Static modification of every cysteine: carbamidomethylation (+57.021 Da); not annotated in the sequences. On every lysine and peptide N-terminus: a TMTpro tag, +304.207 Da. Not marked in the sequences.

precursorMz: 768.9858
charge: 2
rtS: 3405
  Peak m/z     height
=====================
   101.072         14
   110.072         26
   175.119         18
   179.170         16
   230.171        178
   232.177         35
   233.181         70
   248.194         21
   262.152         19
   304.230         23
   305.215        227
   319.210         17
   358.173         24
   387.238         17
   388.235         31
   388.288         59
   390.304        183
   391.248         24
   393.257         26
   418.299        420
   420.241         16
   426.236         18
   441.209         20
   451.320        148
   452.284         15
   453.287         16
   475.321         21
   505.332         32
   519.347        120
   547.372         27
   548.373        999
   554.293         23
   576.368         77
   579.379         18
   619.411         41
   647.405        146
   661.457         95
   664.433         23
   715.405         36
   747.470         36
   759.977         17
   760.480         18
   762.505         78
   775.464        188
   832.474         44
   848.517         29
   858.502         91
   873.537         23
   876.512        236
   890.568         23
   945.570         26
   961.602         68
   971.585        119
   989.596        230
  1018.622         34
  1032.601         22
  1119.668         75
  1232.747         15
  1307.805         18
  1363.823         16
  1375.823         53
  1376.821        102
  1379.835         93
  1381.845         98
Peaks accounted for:
imm(Q)	101.072
tag ion	305.215
internal-TGAQ	358.173
a1	390.304
b1	418.299
y1	451.320
b2	519.347
y2	548.373
b3	576.368
a4	619.411
b4	647.405
y3	661.457
a5	747.470
prec-H2O++	759.977
prec-H2O++ M+1	760.480
y4	762.505
b5	775.464
a6	848.517
b6-H2O	858.502
y5-NH3	873.537
b6	876.512
y5	890.568
y6	961.602
b7-H2O	971.585
b7	989.596
y7	1018.622
y8	1119.668
ID: ITGAQTLPK - 0.99
Formula: C57[13C]14H123N13[15N]4O19
Mass error: +2.5 ppm
Source protein: Volume-regulated anion channel subunit LRRC8D (LRRC8D, Q7L1W4)
Protein's organism: Homo sapiens

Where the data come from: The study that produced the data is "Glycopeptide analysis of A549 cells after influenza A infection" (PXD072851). The sample: organism: Homo sapiens; influenza A virus; strain: A549; material: cells; fraction: F13. The peptides come from proteins digested with trypsin. Ions fragmented via HCD.